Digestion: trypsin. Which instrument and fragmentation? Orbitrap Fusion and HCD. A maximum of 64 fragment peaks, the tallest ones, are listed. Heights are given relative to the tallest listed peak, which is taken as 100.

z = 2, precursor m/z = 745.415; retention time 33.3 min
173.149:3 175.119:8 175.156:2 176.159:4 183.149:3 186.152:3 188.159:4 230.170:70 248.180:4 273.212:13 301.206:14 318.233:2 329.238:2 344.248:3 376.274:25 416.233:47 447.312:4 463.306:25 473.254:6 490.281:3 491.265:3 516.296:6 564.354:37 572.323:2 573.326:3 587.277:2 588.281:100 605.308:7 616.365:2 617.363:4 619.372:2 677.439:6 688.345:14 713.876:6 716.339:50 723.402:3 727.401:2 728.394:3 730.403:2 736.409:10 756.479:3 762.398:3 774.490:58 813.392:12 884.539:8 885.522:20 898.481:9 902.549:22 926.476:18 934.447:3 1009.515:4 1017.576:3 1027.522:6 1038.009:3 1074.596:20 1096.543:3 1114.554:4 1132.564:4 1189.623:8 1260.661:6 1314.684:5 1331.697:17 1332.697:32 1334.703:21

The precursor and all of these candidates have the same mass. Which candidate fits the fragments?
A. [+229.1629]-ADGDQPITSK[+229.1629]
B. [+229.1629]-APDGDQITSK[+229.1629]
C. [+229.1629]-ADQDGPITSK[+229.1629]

[+229.1629]-ADGDQPITSK[+229.1629], option A. b and y ion matches: 18 for A, 10 for B and 14 for C.

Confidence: near certain, 99%
Assignments: tag ion = 230.17 | a1 = 273.21 | b1 = 301.21 | y1 = 376.27 | b2 = 416.23 | y2 = 463.31 | b3 = 473.25 | y3 = 564.35 | b4 = 588.28 | y4 = 677.44 | a5 = 688.35 | b5 = 716.34 | precursor-H2O^2+ = 736.41 | y5-H2O = 756.48 | y5 = 774.49 | b6 = 813.39 | y6-H2O = 884.54 | y6-NH3 = 885.52 | a7 = 898.48 | y6 = 902.55 | b7 = 926.48 | b8-H2O = 1009.52 | y7 = 1017.58 | b8 = 1027.52 | y8 = 1074.60 | b9-H2O = 1096.54 | b9 = 1114.55 | y9 = 1189.62